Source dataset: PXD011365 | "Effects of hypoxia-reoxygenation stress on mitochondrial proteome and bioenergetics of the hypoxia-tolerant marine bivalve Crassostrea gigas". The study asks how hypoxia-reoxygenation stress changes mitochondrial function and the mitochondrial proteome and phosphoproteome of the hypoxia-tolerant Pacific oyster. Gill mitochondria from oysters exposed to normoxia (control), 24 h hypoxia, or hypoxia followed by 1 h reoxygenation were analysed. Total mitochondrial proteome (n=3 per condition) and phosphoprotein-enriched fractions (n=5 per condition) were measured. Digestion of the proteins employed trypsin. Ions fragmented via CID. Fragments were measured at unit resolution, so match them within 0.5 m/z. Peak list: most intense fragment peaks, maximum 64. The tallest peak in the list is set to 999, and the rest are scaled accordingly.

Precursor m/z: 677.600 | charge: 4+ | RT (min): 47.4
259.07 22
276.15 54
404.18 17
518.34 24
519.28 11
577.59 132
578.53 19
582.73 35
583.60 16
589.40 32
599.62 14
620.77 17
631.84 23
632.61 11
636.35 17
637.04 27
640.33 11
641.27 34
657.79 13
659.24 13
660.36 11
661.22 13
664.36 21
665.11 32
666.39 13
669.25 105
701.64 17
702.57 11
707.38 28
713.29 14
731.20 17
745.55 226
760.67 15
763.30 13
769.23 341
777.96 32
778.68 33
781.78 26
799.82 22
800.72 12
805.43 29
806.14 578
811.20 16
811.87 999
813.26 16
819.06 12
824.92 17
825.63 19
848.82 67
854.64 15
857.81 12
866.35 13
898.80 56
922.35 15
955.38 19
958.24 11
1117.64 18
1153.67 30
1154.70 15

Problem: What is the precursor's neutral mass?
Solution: Computed: 2706.371 Da. Method: (m/z − 1.00728) × 4.

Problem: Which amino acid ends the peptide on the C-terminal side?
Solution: R, arginine.

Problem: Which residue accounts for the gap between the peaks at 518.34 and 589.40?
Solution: Spacing 71.06 -> alanine (A), residue mass 71.04.

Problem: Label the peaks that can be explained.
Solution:
y(5) 518.34
y(6) +A 589.40
y(11) 1153.67
y(11)^2 577.59
y(16)^2 898.80
y(17)^3 +L 637.04
y(20)^3 +PQV 745.55
y(22)^3 +QA 811.87
b(2) +FQ 276.15
b(13)^2 777.96
b(17)^3 669.25
y(5) M+1 519.28
y(11) M+1 1154.70

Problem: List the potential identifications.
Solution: FQQAPQVLFSHRDPPQELANTGAR
P(correct): 99%

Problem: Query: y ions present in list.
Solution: y5, y6, y11, y16, y17, y20 and y22.